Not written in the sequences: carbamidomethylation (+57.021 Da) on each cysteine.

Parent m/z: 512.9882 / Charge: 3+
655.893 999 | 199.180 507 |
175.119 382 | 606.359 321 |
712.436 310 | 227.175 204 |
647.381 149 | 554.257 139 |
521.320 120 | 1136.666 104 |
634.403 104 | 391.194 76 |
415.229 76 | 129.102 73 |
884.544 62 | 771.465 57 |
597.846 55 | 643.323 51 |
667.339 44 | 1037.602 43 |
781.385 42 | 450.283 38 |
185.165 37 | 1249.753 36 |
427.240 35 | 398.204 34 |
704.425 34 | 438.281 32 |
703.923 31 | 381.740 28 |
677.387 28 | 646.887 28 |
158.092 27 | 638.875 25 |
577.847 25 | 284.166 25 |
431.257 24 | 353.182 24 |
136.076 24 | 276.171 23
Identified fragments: y1-NH3 (158.09); y1 (175.12); a2 (199.18); b2 (227.18); internal FK (276.17); internal VGNR (427.24); y3 (450.28); y4 (521.32); y9^2 (577.85); y10-NH3^2 (597.85); y10^2 (606.36); y5 (634.40); y11-NH3^2 (647.38); y11^2 (655.89); y12-NH3^2 (703.92); y12-NH3^2+i (704.43); y12^2 (712.44); y6 (771.47); y7 (884.54)
Assignment: ILVGNRLHLAFKR 0.99
Modifications: none
Molecular formula: C71H121N23O15
Precursor neutral mass: 1535.943 Da
Order not fixed by the main ion series: N5-R6, F11-K12

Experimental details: The sample was prepared from Homo sapiens. The protein sample was treated with trypsin for digestion. Fragment ions were generated by HCD.